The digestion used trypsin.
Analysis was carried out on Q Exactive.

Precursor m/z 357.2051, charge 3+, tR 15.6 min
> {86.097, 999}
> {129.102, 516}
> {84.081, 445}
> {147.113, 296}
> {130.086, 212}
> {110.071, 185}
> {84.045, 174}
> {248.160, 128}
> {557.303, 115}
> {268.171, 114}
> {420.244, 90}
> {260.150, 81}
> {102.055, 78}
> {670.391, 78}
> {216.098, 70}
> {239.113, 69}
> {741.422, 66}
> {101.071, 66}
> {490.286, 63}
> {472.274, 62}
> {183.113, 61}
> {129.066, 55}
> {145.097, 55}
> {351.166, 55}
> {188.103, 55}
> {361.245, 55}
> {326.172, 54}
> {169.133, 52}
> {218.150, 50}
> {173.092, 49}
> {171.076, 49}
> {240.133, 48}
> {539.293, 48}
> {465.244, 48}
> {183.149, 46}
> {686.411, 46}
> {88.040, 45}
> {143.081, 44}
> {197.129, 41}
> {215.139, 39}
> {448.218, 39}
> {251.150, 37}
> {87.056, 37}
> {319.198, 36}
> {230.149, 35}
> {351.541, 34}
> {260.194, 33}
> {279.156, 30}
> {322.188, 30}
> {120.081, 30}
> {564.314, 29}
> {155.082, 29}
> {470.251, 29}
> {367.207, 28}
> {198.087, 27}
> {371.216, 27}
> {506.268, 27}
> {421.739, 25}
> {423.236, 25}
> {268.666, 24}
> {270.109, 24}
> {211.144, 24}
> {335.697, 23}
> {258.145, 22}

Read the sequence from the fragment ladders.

Converting the precursor at m/z 357.2051 (3+) to neutral mass gives 1068.593 Da.

Reading from the C-terminal end, the y series starts at water plus a proton (19.018):
y1 147.113: +128.095 = K
y2 218.150: +71.037 = A
y3 319.198: +101.048 = T
y4 420.244: +101.046 = T
y5 557.303: +137.059 = H
y6 670.391: +113.088 = L/I
y7 741.422: +71.031 = A
From the last y ion up to MH+: 328.18 = a stretch that the mass alone does not identify

These steps get as far as <328.18>ALHTTAK, leaving the gaps open. Each L may be isoleucine.

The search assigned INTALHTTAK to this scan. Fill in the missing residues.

328.18 Da is INT, whose residues add up to 328.175.
The peptide's calculated mass is 1068.593 Da.

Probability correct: 99%
Fragment annotation:
84.081	K-NH3 immonium
86.097	L/I immonium
87.056	N immonium
110.071	H immonium
129.102	y1-H2O
130.086	y1-NH3
145.097	int TA-CO
147.113	y1
155.082	int TA-H2O
173.092	int TA
188.103	int NT-CO
198.087	int NT-H2O
216.098	int NT
218.150	y2
239.113	int HT
251.150	int LH
279.156	y5 2+
319.198	y3
322.188	int ALH
335.697	y6 2+
371.216	y7 2+
420.244	y4
421.739	y8 2+
423.236	int TALH
470.251	y9-NH3 2+
539.293	y5-H2O
557.303	y5
670.391	y6
741.422	y7